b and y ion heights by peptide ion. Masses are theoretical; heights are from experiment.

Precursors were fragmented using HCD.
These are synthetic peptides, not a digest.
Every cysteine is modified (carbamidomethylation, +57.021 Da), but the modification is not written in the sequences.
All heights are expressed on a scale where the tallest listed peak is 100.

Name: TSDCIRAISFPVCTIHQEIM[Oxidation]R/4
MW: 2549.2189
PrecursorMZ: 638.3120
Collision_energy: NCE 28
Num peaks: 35
175.119 5 y1
189.087 23 b2
304.114 1 b3
322.154 2 y2
367.169 3 b6++
402.687 11 b7++
415.203 6 y6++
435.238 2 y3
459.229 4 b8++
464.145 2 b4
467.232 45 y11+++
502.745 6 b9++
516.255 7 y12+++
545.266 2 y13+++
564.281 4 y4
576.279 2 b10++
602.284 23 y9++
651.818 14 y10++
658.673 7 y16+++
692.340 10 y5
696.368 11 y17+++
700.345 100 y11++
749.711 17 y18+++
773.879 14 y12++
788.054 85 y19+++
804.367 10 b7
817.064 49 y20+++
817.395 87 y13++
829.398 11 y6
909.456 4 y15++
917.451 6 b8
1004.483 12 b9
1043.530 3 y8
1151.551 11 b10
1203.561 3 y9

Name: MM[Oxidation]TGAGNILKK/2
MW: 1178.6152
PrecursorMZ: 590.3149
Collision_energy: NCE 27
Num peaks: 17
147.113 15 y1
275.208 12 y2
279.083 36 b2
380.131 10 b3
388.292 6 y3
451.277 10 y9++
501.376 2 y4
508.189 1 b5
524.795 37 y10++
672.440 11 y6
743.477 7 y7
792.338 5 b8
800.499 31 y8
901.547 100 y9
905.422 6 b9
1033.517 2 b10
1048.582 5 y10

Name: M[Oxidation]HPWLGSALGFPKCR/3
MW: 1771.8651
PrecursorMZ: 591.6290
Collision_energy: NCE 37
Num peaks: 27
175.119 18 y1
280.652 33 y4++
285.102 31 b2
335.150 11 y2
354.187 2 y5++
382.697 2 y6++
439.239 5 y7++
463.245 14 y3
546.785 3 y10++
560.297 100 y4
568.234 8 b4
603.327 6 y11++
681.318 9 b5
696.366 7 y12++
707.366 18 y5
738.339 6 b6
744.893 15 y13++
764.387 91 y6
825.371 8 b7
877.471 22 y7
896.408 17 b8
948.508 11 y8
1035.540 12 y9
1066.514 2 b10
1092.562 41 y10
1205.646 41 y11
1391.725 7 y12

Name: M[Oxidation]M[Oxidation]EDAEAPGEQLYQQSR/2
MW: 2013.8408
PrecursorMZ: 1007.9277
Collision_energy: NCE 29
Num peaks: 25
175.119 2 y1
262.151 4 y2
295.078 14 b2
390.210 5 y3
424.121 6 b3
518.268 9 y4
539.148 11 b4
603.299 3 y10++
610.185 10 b5
638.818 1 y11++
681.331 9 y5
739.227 10 b6
794.416 6 y6
810.264 11 b7
922.474 8 y7
1051.517 2 y8
1093.381 1 b10
1108.538 5 y9
1205.591 100 y10
1276.628 33 y11
1334.524 1 b12
1405.671 13 y12
1476.708 8 y13
1591.735 6 y14
1720.777 5 y15

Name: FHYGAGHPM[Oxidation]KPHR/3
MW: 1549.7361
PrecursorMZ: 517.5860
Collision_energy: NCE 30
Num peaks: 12
175.119 20 y1
285.135 100 b2
391.211 38 y6++
409.231 22 y3
448.198 17 b3
537.326 12 y4
552.280 27 y10++
633.278 7 b6
633.812 91 y11++
684.361 3 y5
770.337 10 b7
781.414 32 y6

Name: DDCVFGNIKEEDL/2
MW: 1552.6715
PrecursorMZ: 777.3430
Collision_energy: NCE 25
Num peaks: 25
132.102 10 y1
231.061 9 b2
247.129 30 y2
376.171 2 y3
391.092 100 b3
490.160 37 b4
505.214 3 y4
589.761 1 b10++
633.309 44 y5
637.229 11 b5
662.316 4 y11++
694.250 3 b6
711.796 3 b12++
746.393 14 y6
808.293 4 b7
860.436 11 y7
917.457 60 y8
921.377 16 b8
1049.472 2 b9
1064.526 98 y9
1163.594 18 y10
1178.515 8 b10
1307.557 16 b11
1323.625 3 y11
1422.584 7 b12

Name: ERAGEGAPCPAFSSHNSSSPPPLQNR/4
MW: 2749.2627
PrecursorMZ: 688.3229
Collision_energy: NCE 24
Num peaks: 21
175.119 1 y1
289.162 1 y2
314.182 1 y5++
362.709 31 y6++
384.685 24 b8++
417.220 2 y3
445.225 1 y12+++
464.701 1 b9++
513.227 40 b10++
530.305 1 y4
575.948 18 y16+++
627.357 11 y5
661.643 82 y18+++
676.294 2 b20+++
724.410 18 y6
768.363 89 b8
822.380 1 y24+++
863.419 100 y16++
991.961 15 y18++
1013.937 5 b20++
1025.447 6 b10

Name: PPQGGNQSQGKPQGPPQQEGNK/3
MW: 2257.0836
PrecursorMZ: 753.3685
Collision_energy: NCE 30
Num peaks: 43
147.113 15 y1
195.113 10 b2
261.156 9 y2
318.177 38 y3
323.171 18 b3
380.193 8 b4
447.220 22 y4
449.225 10 y8++
477.736 3 y9++
540.265 7 b11++
541.765 5 y10++
551.257 11 b6
575.278 10 y5
588.791 13 b12++
590.291 100 y11++
652.821 16 b13++
654.339 7 y12++
679.316 23 b7
681.331 20 b14++
682.849 15 y13++
729.858 6 b15++
746.879 3 y14++
766.348 20 b8
790.395 8 y15++
800.390 14 y7
842.414 16 b17++
854.424 3 y16++
894.406 40 b9
897.442 39 y8
906.443 12 b18++
911.446 3 y17++
939.956 3 y18++
951.428 29 b10
954.464 55 y9
968.467 30 y19++
970.964 19 b19++
999.475 6 b20++
1032.496 12 y20++
1056.496 10 b21++
1079.523 54 b11
1081.023 14 y21++
1082.522 16 y10
1179.575 95 y11

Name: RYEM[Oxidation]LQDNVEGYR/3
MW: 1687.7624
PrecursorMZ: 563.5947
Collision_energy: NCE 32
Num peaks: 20
175.119 15 y1
298.628 19 b4++
312.161 3 y5++
320.172 13 b2
338.182 2 y2
355.171 3 b5++
395.204 43 y3
419.200 3 b6++
449.214 22 b3
524.246 100 y4
583.269 9 b9++
596.250 90 b4
623.315 30 y5
709.334 48 b5
737.358 32 y6
837.392 16 b6
852.385 61 y7
952.419 12 b7
980.443 11 y8
1066.462 16 b8

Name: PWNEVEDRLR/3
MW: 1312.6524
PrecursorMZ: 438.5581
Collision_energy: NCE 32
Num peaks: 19
175.119 14 y1
222.656 16 y3++
280.169 17 y4++
284.139 9 b2
288.203 6 y2
344.690 1 y5++
394.225 14 y6++
398.182 3 b3
444.304 11 y3
458.746 9 y7++
515.767 71 y8++
527.225 3 b4
559.331 3 y4
608.807 100 y9++
626.293 1 b5
688.374 2 y5
787.442 2 y6
916.485 1 y7
1030.528 1 y8

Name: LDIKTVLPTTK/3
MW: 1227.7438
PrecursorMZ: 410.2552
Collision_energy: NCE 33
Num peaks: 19
147.113 19 y1
223.634 34 y4++
229.118 15 b2
248.160 34 y2
280.176 3 y5++
342.202 3 b3
349.208 24 y3
444.282 13 y8++
446.261 100 y4
470.297 7 b4
500.824 2 y9++
558.337 9 y10++
559.345 13 y5
571.345 12 b5
658.413 7 y6
670.413 22 b6
759.461 22 y7
783.497 1 b7
887.556 3 y8

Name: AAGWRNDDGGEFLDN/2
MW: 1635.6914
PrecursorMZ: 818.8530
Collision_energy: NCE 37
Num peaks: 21
133.061 42 y1
143.081 10 b2
200.103 2 b3
248.088 42 y2
361.172 6 y3
386.180 4 b7++
386.182 4 b4
500.715 2 b10++
508.240 1 y4
542.283 11 b5
565.237 3 b11++
656.326 5 b6
771.353 25 b7
783.334 1 y14++
886.380 59 b8
943.402 10 b9
1000.423 28 b10
1129.466 100 b11
1276.534 22 b12
1389.618 3 b13
1504.645 3 b14

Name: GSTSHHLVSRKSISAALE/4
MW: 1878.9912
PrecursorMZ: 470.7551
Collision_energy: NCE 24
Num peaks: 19
145.061 1 b2
148.060 58 y1
261.145 9 y2
360.675 2 b7++
410.209 3 b8++
453.725 1 b9++
470.940 47 y13+++
516.946 6 b15+++
531.301 11 y10++
540.625 100 b16+++
545.637 4 y15+++
578.320 54 b17+++
579.320 7 y16+++
607.258 1 b6
695.881 2 b13++
720.342 1 b7
739.397 1 b14++
774.916 1 b15++
810.434 25 b16++